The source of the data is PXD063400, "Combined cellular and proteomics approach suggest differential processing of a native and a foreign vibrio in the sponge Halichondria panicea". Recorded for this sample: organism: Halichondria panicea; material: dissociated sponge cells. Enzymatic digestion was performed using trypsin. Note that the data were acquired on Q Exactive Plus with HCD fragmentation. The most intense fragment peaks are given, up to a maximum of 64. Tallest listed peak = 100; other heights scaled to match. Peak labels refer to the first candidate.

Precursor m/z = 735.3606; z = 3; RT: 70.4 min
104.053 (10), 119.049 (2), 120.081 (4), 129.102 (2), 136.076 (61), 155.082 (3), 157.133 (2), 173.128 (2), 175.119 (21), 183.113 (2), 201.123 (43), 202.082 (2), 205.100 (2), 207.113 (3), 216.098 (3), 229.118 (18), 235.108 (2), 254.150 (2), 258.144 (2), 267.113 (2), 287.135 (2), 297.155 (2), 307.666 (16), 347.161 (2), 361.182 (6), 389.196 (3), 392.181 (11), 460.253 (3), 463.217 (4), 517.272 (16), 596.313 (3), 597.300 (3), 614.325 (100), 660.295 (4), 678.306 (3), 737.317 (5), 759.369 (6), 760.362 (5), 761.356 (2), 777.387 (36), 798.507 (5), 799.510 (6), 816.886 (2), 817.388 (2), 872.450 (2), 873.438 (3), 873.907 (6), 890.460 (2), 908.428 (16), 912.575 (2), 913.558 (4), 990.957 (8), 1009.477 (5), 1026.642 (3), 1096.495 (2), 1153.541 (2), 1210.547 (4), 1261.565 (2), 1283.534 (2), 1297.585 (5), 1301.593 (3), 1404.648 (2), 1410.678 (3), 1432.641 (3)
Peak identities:
  175.119 y1+ +R
  361.182 y3+ +AD
  229.118 b2+ +DL
  392.181 b3+ +Y
  463.217 b4+ +A
  678.306 b6+ +NT
  660.295 b6-H2O+
  201.123 a2+
  202.082 internal-SGG
  216.098 internal-GGT
  258.144 internal-LSG
  287.135 internal-ANT
  104.053 imm. M
  136.076 imm. Y
Plausible peptides: {"DLYANTALSGGTTM(+15.99)YPGIADR isolated at M+1": 0.25}
Precursor neutral mass: 2203.060 Da (M+1 peak)